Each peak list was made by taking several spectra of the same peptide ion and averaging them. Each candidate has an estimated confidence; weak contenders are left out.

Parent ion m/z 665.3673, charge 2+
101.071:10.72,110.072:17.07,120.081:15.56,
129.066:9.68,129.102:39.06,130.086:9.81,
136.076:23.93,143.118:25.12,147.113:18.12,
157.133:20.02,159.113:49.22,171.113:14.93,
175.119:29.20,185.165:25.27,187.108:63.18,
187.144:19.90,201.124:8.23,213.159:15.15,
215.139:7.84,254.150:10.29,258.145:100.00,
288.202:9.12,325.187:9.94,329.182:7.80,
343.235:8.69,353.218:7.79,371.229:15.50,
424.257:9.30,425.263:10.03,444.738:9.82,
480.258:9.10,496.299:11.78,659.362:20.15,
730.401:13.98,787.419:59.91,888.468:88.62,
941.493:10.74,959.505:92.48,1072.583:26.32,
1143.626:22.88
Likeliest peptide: SVALATGAYAHIR
Confidence in the match: firm, 99%
Lower-ranked matches: none in contention
Modifications: none
Molecular formula: C59H96N18O17
Explained intensity: 79%
Bond coverage: 11 of 12
Stretches of unproven order: S1-V2
Explained peaks:
258.145 → b3
959.505 → y9
888.468 → y8
187.108 → b2
787.419 → y7
159.113 → a2
175.119 → y1
1072.583 → y10
143.118 → internal VA-CO
136.076 → Y immonium
1143.626 → y11
659.362 → y5
110.072 → H immonium
371.229 → b4
171.113 → internal VA
730.401 → y6
496.299 → y4
941.493 → y9-H2O
101.071 → internal GA-CO
425.263 → y3
444.738 → y8²⁺
129.066 → internal GA
424.257 → b5-H2O
288.202 → y2
480.258 → y9²⁺
343.235 → a4
353.218 → b4-H2O

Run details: organism=Escherichia coli. The fragmentation method was HCD.